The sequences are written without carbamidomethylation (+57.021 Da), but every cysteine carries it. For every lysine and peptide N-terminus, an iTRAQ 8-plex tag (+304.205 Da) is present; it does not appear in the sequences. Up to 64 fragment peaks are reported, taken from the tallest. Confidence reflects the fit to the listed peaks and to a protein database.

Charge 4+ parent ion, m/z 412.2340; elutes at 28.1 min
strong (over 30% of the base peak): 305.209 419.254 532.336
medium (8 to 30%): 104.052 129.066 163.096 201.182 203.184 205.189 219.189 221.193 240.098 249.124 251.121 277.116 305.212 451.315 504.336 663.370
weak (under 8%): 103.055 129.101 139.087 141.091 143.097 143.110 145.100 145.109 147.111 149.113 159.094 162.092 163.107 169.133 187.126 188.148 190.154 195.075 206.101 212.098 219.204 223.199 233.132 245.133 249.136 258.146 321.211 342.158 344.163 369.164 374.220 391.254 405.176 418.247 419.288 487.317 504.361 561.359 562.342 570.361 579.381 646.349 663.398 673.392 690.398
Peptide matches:
- NLMFEQQK, probability 99%
Modified residues: only the fixed ones
Molecular formula: C59[13C]14H120N18[15N]2O20S
Share of listed intensity explained: 37%
From protein: Phosphoinositide phospholipase C (PLCG2, A0ABI7WHM1)
Location: 285-292
Organism: Felis catus
Precursor neutral mass: 1644.907 Da
Marked peaks: 451.315 [y1], 419.254 [b1], 532.336 [b2], 663.370 [b3], 561.359 [y2-H2O], 562.342 [y2-NH3], 690.398 [y3-NH3], 646.349 [b3-NH3], 405.176 [int. FEQ], 104.052 [imm. M], 305.212 [intact tag]

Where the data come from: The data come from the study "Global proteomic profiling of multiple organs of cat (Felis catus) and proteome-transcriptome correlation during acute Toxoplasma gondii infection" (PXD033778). Sample: Felis catus. Experimental condition: time: 7 days post-infection. The digesting enzyme was trypsin. Instrument = TripleTOF 5600.